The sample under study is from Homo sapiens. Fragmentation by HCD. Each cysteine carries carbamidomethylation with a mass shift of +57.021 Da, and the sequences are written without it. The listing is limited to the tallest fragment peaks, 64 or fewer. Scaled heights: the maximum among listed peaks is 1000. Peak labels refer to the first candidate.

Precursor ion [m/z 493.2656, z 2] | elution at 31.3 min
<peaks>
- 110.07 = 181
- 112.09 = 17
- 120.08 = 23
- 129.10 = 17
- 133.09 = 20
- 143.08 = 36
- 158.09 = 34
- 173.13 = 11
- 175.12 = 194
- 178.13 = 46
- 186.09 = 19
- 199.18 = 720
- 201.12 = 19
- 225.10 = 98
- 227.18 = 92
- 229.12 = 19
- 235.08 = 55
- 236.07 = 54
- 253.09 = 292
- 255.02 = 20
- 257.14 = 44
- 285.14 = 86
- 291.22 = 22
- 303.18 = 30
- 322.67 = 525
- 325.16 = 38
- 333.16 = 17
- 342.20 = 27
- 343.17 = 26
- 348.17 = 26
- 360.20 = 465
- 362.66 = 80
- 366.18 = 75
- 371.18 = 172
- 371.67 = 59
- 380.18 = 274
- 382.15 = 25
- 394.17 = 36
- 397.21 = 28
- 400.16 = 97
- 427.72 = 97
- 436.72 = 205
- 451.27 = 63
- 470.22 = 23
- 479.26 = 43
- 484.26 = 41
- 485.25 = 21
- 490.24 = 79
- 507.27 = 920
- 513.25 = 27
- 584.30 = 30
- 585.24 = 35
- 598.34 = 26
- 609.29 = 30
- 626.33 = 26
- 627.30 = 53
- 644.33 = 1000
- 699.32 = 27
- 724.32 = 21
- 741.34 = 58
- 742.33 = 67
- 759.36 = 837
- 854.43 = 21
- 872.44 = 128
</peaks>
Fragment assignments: 175.12 y1 +R; 303.18 y2 +Q; 360.20 y3 +G; 507.27 y4 +F; 644.33 y5 +H; 322.67 y5++; 759.36 y6 +D; 380.18 y6++; 872.44 y7 +I; 436.72 y7++; 227.18 b2 +II; 342.20 b3 +D; 479.26 b4 +H; 626.33 b5 +F; 158.09 y1-NH3; 343.17 y3-NH3; 490.24 y4-NH3; 627.30 y5-NH3; 741.34 y6-H2O; 742.33 y6-NH3; 371.18 y6-H2O++; 854.43 y7-H2O; 427.72 y7-H2O++; 199.18 a2; 451.27 a4; 598.34 a5; 484.26 precursor-H2O++; 186.09 int. GQ; 201.12 int. ID-CO; 225.10 int. DH-CO; 229.12 int. ID; 253.09 int. DH; 257.14 int. HF-CO; 285.14 int. HF; 333.16 int. FGQ; 366.18 int. IDH; 400.16 int. DHF; 470.22 int. HFGQ; 513.25 int. IDHF; 110.07 immonium H; 112.09 immonium R-NH3; 120.08 immonium F
Sequences that fit: {"IIDHFGQR": 0.99}
Calculated mass: 984.5141 Da; Error: +2.6 ppm; Intensity explained: 91%; Bonds covered: 7 of 7; Organism: Homo sapiens; Residues whose order the peaks leave open: none